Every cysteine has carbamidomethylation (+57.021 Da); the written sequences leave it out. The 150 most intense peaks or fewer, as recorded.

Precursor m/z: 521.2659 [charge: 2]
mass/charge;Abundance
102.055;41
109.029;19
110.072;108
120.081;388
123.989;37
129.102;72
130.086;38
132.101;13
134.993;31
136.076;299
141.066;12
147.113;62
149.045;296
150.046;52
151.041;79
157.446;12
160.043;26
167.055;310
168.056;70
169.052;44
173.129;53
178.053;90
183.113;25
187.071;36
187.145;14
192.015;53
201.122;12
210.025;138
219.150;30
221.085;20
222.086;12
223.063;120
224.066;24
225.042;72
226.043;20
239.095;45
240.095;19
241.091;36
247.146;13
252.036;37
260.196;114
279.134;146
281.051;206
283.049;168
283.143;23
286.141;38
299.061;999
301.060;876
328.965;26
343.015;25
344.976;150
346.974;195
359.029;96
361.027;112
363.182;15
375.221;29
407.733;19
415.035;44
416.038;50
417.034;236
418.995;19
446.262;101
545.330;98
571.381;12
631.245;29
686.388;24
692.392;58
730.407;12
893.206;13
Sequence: EGYFVADLK
Confidence in the match: 0.99
Runners-up: none found
Calculated mass: 1040.5179 Da
Matched intensity: 20%
Backbone bonds with an ion: 7 of 8
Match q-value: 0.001
Precursor neutral mass: 1040.517 Da
Fragment assignments: 102.055 -> a1 | 120.081 -> immonium F | 129.102 -> y1-H2O | 130.086 -> y1-NH3 | 136.076 -> immonium Y | 147.113 -> y1 | 187.071 -> b2 | 260.196 -> y2 | 375.221 -> y3 | 446.262 -> y4 | 545.330 -> y5 | 692.392 -> y6

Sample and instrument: Proteolysis was carried out with trypsin. What were the spectra measured on? Orbitrap Fusion. Where isotope peaks gave a fragment's charge, it was converted to its singly charged m/z.